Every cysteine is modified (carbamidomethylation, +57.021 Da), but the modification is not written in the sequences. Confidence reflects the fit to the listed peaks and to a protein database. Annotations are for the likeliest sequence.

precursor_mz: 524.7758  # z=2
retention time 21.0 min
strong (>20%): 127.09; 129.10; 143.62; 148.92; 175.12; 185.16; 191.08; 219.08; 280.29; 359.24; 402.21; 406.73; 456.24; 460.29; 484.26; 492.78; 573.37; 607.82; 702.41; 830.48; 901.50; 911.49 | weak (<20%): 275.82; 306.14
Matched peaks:
m/z 175.12: y1+
m/z 359.24: y3+
m/z 460.29: y4+
m/z 573.37: y5+
m/z 702.41: y6+
m/z 830.48: y7+
m/z 901.50: y8+
m/z 219.08: b2+
m/z 406.73: y7-H2O++
m/z 191.08: a2+
m/z 492.78: parent-CH4SO++
Peptide candidates: {"M[+15.9949]AQEITLAR": 0.99}
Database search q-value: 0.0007; Order taken from the database: L7-A8

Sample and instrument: The protease used was trypsin. Mass spectrometer: Orbitrap Exploris 480. Fragmentation method: HCD.